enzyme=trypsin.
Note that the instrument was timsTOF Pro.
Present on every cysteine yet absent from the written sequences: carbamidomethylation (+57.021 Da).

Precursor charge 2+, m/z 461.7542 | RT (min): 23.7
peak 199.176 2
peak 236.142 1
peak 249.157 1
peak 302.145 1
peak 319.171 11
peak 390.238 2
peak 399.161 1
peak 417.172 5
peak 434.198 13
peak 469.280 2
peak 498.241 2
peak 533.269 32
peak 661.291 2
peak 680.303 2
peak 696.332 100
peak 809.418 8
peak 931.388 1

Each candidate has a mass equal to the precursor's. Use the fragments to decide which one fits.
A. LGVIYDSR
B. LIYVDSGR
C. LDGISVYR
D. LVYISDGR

Answer B: LIYVDSGR. b and y ions that find a matching peak: 1 for A, 6 for B, 1 for C and 2 for D.

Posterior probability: 0.99
Peak labels: 696.33 y6, 533.27 y5, 434.20 y4, 319.17 y3, 809.42 y7, 417.17 y4-NH3, 390.24 b3, 302.15 y3-NH3